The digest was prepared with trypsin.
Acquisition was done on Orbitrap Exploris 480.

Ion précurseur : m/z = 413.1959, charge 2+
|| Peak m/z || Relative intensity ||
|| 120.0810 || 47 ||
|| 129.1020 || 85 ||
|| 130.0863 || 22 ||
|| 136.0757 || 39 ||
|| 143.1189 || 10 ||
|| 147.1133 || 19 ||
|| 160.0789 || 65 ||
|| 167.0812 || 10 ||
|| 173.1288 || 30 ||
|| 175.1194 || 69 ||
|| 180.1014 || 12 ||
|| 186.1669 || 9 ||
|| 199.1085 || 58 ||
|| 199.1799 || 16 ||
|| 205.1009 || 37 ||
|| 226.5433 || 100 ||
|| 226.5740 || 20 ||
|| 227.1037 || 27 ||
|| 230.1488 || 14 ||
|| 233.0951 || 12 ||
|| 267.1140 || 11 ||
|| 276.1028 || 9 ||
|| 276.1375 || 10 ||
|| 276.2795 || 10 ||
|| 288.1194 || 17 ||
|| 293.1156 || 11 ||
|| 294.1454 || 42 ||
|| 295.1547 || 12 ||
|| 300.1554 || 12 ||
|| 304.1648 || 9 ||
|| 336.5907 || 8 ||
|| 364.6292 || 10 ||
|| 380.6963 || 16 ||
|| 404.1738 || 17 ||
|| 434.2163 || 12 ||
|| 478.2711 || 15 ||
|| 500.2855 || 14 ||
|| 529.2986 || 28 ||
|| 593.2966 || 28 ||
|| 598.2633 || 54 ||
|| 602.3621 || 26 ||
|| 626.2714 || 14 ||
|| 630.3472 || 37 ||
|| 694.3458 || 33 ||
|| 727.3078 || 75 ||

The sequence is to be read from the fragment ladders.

Neutral mass 824.377 Da (precursor m/z 413.1959, 2+).

y-ion ladder, read starting at the C-terminus, from H2O plus a proton (19.018):
y1 147.1133: +128.0955 = K
y2 294.1454: +147.0321 = M(+15.99)
y4 478.2711: +184.1257 = a gap that may be A + L/I (this step gives no order)
y5 593.2966: +115.0255 = D
y6 694.3458: +101.0492 = T
Whole peptide (MH+) minus the last y ion: 131.04 = M

The steps fix MTD<gap 184.1257>M(+15.99)K, where a mass stands for residues that they leave open.

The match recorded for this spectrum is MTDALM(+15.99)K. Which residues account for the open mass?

AL accounts for the 184.1257 gap (calc. 184.121).
Whole peptide: calculated 824.377 Da, measured 824.377.

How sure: very high
Fragment assignments: 129.1020 is y1-H2O, 294.1454 is y2, 630.3472 is y6-CH4SO, 205.1009 is a2, 694.3458 is y6, 593.2966 is y5, 529.2986 is y5-CH4SO, 130.0863 is y1-NH3, 147.1133 is y1, 478.2711 is y4, 230.1488 is y2-CH4SO, 233.0951 is b2, 276.1375 is y2-H2O